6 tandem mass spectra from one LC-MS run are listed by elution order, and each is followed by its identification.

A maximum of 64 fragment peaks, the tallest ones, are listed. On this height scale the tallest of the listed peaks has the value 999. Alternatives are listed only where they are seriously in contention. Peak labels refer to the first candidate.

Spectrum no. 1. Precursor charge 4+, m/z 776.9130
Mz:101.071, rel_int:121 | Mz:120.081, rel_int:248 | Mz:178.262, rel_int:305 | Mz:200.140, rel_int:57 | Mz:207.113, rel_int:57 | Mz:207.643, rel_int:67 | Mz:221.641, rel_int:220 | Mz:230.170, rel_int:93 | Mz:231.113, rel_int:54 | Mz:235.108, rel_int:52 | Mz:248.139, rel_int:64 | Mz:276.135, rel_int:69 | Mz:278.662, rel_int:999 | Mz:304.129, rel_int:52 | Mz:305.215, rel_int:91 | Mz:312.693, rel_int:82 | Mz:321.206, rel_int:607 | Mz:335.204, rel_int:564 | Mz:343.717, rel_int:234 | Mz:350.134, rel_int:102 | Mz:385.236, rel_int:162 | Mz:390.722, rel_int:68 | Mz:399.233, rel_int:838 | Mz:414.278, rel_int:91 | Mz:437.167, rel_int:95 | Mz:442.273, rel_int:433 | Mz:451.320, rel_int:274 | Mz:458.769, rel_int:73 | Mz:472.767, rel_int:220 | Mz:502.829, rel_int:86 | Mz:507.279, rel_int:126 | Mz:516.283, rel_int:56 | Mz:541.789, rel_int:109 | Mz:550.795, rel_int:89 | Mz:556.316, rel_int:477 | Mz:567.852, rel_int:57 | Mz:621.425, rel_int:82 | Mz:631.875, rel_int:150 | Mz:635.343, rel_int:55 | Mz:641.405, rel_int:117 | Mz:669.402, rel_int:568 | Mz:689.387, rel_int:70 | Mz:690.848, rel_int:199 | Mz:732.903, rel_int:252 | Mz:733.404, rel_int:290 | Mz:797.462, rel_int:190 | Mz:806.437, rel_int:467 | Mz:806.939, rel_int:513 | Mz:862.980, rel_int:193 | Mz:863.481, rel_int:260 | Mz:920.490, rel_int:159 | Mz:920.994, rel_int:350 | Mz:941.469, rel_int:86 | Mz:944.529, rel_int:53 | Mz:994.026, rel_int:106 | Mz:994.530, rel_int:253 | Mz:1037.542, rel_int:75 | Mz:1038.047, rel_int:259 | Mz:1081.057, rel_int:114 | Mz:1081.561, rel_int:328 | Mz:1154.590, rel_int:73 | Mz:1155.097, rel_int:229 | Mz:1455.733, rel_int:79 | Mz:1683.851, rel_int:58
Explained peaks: y1 at 451.320, y3 at 621.425, y6(2+) at 502.829, y8(2+) at 631.875, y9(2+) at 689.387, y10(2+) at 732.903, y11(2+) at 806.437, y12(2+) at 862.980, y13(2+) at 920.490, y14(2+) at 994.026, y15(2+) at 1037.542, y16(2+) at 1081.057, y17(2+) at 1154.590, b1 at 442.273, b1(2+) at 221.641, b2 at 556.316, b2(2+) at 278.662, b3 at 669.402, b3(2+) at 335.204, b4 at 797.462, b4(2+) at 399.233, b5 at 944.529, b5(2+) at 472.767, b6(2+) at 516.283, b9(2+) at 690.848, b4-17(2+) at 390.722, b6-18(2+) at 507.279, b7-18(2+) at 550.795, a1 at 414.278, a3 at 641.405, int. FS-28 at 207.113, int. FS at 235.108, int. QF-28 at 248.139, int. QF at 276.135, int. SFD at 350.134, int. SSFD at 437.167, Imm-Q at 101.071, Imm-F at 120.081, intact tag at 305.215, y10(2+) isotope at 733.404, y11(2+) isotope at 806.939, y12(2+) isotope at 863.481
Putative peptide: [TMTpro]-HNIQFSSFDIFSDEEVRQGLK[TMTpro]
Posterior probability: 99%
Mods: a TMTpro tag on the N-terminus and a TMTpro tag on K21; Chemical formula: C127[13C]14H216N32[15N]4O42

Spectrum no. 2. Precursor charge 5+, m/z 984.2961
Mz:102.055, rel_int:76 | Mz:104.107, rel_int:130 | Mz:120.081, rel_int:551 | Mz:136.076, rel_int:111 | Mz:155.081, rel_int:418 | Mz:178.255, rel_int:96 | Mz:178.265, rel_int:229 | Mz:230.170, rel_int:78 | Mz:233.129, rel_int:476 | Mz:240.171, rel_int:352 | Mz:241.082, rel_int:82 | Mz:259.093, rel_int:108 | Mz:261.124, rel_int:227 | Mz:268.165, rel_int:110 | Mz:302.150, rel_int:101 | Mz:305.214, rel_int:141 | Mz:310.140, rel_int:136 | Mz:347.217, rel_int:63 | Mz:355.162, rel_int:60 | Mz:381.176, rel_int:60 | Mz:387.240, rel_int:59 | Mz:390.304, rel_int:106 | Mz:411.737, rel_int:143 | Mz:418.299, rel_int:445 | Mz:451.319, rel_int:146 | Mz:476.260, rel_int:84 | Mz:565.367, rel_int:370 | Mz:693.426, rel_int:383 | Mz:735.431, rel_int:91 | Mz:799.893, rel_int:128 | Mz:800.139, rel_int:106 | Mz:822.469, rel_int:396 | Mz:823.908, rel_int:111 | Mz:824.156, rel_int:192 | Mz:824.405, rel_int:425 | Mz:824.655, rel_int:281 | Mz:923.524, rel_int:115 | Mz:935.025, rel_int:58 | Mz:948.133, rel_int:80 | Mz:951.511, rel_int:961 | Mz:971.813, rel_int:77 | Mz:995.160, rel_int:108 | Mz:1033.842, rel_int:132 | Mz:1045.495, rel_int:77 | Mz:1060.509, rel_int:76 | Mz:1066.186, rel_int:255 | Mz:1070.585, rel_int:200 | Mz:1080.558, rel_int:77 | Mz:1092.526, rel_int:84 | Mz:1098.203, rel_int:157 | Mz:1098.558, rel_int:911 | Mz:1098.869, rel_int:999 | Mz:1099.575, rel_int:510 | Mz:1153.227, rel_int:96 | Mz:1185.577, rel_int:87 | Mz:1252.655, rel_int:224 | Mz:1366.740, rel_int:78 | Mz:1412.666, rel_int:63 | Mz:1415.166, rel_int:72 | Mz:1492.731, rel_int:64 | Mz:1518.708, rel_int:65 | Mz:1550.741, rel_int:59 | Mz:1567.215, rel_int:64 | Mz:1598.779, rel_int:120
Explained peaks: y1 at 451.319, y10(2+) at 735.431, y23(3+) at 995.160, y26(3+) at 1098.203, b1 at 418.299, b2 at 565.367, b3 at 693.426, b4 at 822.469, b5 at 951.511, b8 at 1252.655, a1 at 390.304, int. PGI at 268.165, int. FPG at 302.150, int. PPD at 310.140, int. PDAA at 355.162, int. PPDA at 381.176, Imm-E at 102.055, Imm-F at 120.081, Imm-Y at 136.076, intact tag at 305.214
Putative peptide: [TMTpro]-LFQEEFPGIPYPPDAAVEC[Carbamidomethyl]HRGEC[Carbamidomethyl]QSEGVLFFQGNRK[TMTpro]
Posterior probability: 90%
Mods: a TMTpro tag on the N-terminus, carbamidomethylation on C19, carbamidomethylation on C24 and a TMTpro tag on K37; Chemical formula: C208[13C]14H332N54[15N]4O64S2

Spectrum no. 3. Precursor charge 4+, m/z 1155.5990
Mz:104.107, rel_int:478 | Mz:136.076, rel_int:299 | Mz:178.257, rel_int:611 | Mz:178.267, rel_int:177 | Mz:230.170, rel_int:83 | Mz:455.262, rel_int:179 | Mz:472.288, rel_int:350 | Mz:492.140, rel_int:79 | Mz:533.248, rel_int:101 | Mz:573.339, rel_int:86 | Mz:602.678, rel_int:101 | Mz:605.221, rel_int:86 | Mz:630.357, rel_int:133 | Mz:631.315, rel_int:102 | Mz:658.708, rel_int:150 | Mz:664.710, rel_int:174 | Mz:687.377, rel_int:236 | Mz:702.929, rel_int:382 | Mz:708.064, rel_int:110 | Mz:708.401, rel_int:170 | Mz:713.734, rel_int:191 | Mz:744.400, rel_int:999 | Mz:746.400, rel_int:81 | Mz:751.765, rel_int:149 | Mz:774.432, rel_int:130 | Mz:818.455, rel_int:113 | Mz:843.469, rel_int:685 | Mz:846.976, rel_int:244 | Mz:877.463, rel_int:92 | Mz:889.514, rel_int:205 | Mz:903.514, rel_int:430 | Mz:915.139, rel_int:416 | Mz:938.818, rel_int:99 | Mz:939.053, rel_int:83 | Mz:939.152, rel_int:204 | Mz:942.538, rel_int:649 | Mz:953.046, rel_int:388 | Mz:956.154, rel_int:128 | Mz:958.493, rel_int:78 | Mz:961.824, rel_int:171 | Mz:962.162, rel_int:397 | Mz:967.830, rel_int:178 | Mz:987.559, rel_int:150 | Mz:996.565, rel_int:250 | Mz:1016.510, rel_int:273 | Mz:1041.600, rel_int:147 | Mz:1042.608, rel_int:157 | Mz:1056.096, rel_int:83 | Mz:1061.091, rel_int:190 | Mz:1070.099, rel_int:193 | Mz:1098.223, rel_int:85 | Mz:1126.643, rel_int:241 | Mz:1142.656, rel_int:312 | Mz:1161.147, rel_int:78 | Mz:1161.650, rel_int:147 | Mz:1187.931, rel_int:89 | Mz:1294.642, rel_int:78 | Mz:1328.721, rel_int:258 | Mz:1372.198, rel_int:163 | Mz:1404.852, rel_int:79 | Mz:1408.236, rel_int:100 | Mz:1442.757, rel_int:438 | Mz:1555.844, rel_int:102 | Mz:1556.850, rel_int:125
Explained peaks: y4 at 472.288, y5 at 573.339, y6 at 630.357, y7 at 687.377, y8 at 744.400, y9 at 843.469, y10 at 942.538, y11 at 1041.600, y12 at 1142.656, y14 at 1328.721, y15 at 1442.757, y16 at 1555.844, b7 at 1404.852, b7(2+) at 702.929, b9(2+) at 818.455, b10(2+) at 846.976, b11(2+) at 903.514, b11(3+) at 602.678, b12(2+) at 953.046, b13(2+) at 996.565, b13(3+) at 664.710, b14(2+) at 1070.099, b14(3+) at 713.734, b15(2+) at 1126.643, b19(2+) at 1372.198, b19(3+) at 915.139, b20(3+) at 938.818, b21(3+) at 967.830, y4-17 at 455.262, b8-17(2+) at 774.432, b13-18(2+) at 987.559, b14-18(2+) at 1061.091, int. C[Carbamidomethyl]SED at 492.140, Imm-Y at 136.076, b20(3+) isotope at 939.152, y11 isotope at 1042.608, y16 isotope at 1556.850
Putative peptide: [TMTpro]-RLGK[TMTpro]PEDC[Carbamidomethyl]AGIVSFLC[Carbamidomethyl]SEDASYINGETVVVGGGTPSRL
Posterior probability: 99%
Mods: a TMTpro tag on the N-terminus, a TMTpro tag on K4, carbamidomethylation on C8 and carbamidomethylation on C16; Chemical formula: C187[13C]14H326N50[15N]4O65S2

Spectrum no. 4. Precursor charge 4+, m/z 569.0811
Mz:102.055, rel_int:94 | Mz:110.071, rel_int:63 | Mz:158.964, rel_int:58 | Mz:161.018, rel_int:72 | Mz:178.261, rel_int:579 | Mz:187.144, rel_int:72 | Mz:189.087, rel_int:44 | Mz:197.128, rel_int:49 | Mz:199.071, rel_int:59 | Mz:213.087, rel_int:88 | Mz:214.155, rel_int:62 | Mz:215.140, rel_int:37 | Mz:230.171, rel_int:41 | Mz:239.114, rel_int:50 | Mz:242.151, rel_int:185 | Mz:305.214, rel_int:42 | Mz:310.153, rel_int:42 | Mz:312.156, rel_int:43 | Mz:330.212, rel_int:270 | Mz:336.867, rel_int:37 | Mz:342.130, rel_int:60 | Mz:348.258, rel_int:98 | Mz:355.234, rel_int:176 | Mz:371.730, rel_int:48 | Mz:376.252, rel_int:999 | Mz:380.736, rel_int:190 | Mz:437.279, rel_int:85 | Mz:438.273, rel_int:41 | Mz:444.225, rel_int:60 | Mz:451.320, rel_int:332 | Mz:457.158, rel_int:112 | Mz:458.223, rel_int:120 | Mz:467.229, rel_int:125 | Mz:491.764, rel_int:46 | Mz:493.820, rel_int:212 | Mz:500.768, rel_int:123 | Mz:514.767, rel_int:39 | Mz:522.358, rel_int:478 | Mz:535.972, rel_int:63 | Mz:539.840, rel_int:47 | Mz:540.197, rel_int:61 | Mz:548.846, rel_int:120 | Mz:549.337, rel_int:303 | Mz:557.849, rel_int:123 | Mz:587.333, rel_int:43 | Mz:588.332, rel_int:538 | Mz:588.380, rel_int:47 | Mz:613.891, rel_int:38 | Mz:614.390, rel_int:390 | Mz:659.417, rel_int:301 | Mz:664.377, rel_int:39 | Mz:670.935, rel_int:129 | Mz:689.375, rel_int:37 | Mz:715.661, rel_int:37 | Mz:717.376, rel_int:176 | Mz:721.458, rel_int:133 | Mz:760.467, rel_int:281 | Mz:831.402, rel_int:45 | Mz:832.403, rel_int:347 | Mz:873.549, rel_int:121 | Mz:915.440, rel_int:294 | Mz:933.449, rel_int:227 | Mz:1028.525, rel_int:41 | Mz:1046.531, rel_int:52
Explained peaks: y1 at 451.320, y2 at 522.358, y3 at 659.417, y3(2+) at 330.212, y4 at 760.467, y4(2+) at 380.736, y5 at 873.549, y5(2+) at 437.279, y6(2+) at 493.820, y7(2+) at 557.849, y8(2+) at 614.390, y9(2+) at 670.935, y10(2+) at 721.458, b1 at 376.252, b3 at 588.332, b4 at 717.376, b5 at 832.403, b6 at 933.449, b7 at 1046.531, y4-18(2+) at 371.730, y7-18(2+) at 548.846, y7-17(2+) at 549.337, b6-18 at 915.440, b7-18 at 1028.525, a1 at 348.258, int. TL-28 at 187.144, int. TL-18 at 197.128, int. PD at 213.087, int. IQ-28 at 214.155, int. TL at 215.140, int. TH at 239.114, int. IQ at 242.151, int. THA at 310.153, int. PDE at 342.130, int. LIQ at 355.234, int. PDED at 457.158, Imm-E at 102.055, Imm-H at 110.071, intact tag at 305.214
Putative peptide: [TMTpro]-APDEDTLIQLLTHAK[TMTpro]
Posterior probability: 99%
Mods: a TMTpro tag on the N-terminus and a TMTpro tag on K15; Chemical formula: C89[13C]14H171N21[15N]4O31

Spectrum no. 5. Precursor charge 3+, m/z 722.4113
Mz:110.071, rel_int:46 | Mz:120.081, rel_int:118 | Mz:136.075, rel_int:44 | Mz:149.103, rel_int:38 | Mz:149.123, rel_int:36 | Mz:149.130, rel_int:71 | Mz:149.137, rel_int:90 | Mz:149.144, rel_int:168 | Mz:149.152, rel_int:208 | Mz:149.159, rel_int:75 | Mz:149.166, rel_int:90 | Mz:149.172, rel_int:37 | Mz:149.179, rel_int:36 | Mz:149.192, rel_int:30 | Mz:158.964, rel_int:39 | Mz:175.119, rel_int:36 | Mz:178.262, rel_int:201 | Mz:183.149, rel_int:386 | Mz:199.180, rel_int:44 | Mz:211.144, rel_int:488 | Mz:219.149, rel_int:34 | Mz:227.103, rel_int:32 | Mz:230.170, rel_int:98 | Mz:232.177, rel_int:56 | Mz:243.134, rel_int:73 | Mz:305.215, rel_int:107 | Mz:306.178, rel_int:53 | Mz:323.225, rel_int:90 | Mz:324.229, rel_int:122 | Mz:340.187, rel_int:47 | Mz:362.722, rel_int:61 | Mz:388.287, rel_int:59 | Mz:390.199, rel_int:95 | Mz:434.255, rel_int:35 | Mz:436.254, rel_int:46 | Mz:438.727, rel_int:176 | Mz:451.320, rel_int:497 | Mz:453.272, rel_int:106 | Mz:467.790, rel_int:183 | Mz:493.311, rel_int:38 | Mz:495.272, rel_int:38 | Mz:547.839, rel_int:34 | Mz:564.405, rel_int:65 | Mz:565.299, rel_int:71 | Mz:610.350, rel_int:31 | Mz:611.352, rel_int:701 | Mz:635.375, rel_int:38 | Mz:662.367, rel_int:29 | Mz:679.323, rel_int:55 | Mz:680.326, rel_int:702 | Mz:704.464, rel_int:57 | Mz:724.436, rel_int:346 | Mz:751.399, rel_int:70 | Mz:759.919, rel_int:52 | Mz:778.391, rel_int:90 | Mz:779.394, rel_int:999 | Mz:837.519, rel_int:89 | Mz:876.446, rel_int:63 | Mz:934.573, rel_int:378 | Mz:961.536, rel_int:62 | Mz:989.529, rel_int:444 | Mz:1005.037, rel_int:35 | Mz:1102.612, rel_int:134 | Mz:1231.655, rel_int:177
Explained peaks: y1 at 451.320, y2 at 611.352, y2(2+) at 306.178, y3 at 724.436, y3(2+) at 362.722, y4 at 837.519, y5 at 934.573, y5(2+) at 467.790, b1 at 436.254, b2 at 565.299, b3 at 680.326, b4 at 779.394, b5 at 876.446, b6 at 989.529, b7 at 1102.612, b8 at 1231.655, a4 at 751.399, a6 at 961.536, int. PL-28 at 183.149, int. PL at 211.144, int. EP at 227.103, int. LE at 243.134, int. PLL at 324.229, int. LEP at 340.187, int. PLLE at 453.272, intact tag at 305.215
Putative peptide: [TMTpro]-MEDVPLLEPLIC[Carbamidomethyl]K[TMTpro]
Posterior probability: 99%
Mods: a TMTpro tag on the N-terminus, carbamidomethylation on C12 and a TMTpro tag on K13; Chemical formula: C85[13C]14H167N17[15N]4O27S2

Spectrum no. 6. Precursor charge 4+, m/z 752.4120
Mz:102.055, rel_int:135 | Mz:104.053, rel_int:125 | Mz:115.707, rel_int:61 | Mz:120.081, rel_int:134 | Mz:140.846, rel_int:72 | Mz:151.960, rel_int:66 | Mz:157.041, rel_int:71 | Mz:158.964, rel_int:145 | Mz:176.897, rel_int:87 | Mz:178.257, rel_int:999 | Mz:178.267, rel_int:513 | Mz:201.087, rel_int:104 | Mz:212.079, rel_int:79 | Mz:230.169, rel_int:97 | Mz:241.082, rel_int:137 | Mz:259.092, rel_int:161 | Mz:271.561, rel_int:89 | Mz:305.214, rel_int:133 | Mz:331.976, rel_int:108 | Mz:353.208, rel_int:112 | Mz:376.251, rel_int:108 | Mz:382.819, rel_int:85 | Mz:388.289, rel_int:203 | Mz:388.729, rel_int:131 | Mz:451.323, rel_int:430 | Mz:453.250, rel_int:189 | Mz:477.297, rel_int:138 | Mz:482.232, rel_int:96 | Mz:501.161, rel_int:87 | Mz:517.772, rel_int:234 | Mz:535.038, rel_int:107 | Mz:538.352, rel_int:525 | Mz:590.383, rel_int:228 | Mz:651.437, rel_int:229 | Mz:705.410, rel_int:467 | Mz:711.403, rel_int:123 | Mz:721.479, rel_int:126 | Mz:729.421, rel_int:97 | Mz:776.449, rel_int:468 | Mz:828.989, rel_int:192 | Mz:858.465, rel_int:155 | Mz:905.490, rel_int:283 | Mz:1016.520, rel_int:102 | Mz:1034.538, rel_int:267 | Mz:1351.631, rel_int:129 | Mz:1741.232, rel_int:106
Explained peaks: y1 at 451.323, y2 at 538.352, y3 at 651.437, b1 at 376.251, b2 at 477.297, b3 at 590.383, b4 at 705.410, b5 at 776.449, b6 at 905.490, b7 at 1034.538, b10 at 1351.631, b7-18 at 1016.520, int. AE at 201.087, int. EE-18 at 241.082, int. EE at 259.092, int. YK[TMTpro]D at 711.403, int. DFYK[TMTpro] at 858.465, Imm-E at 102.055, Imm-M at 104.053, Imm-F at 120.081, intact tag at 305.214
Putative peptide: [TMTpro]-ATLDAEEMADFYK[TMTpro]DFLSK[TMTpro]
Posterior probability: 90%
Mods: a TMTpro tag on the N-terminus, a TMTpro tag on K13 and a TMTpro tag on K18; Chemical formula: C118[13C]21H215N23[15N]6O41S

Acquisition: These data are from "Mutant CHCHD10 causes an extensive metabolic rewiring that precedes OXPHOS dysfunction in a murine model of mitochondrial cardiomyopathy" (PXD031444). Taxonomy: Mus musculus. Heart tissue was minced, homogenized and lysed in 9 M urea, 50 mM Tris pH 8 with phosphatase and protease inhibitors. LC-MS/MS was run on an Orbitrap Fusion Lumos. Recorded for this sample: material: heart. Protein digestion was performed with trypsin. Measured on Orbitrap Fusion Lumos (HCD).